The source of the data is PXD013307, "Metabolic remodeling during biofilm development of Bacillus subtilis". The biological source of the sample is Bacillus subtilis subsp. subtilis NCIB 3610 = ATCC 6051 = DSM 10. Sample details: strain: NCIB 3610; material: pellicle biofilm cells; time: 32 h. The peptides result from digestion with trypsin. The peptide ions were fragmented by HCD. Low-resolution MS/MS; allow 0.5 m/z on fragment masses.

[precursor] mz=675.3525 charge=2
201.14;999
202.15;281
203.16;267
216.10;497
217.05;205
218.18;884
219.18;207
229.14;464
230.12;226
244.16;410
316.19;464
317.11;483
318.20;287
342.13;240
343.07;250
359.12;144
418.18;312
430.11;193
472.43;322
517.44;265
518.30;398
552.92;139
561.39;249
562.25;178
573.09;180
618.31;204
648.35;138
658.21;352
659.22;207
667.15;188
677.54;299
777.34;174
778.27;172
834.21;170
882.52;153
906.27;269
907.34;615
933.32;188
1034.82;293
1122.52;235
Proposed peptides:
  DLSKEEMVTVAK (secure, 99%)
Mods: none; Matched intensity: 42%; Backbone bonds with an ion: 9 of 11; Source protein: Sporulation protein YdcC (ydcC, P96619); Neutral mass: 1348.690 Da
Fragment assignments: 201.14 -> a2 | 218.18 -> y2 | 229.14 -> b2 | 316.19 -> b3 | 317.11 -> y3 | 418.18 -> y4 | 517.44 -> y5 | 561.39 -> y10(2+) | 573.09 -> b5 | 648.35 -> y6 | 777.34 -> y7 | 906.27 -> y8 | 1034.82 -> y9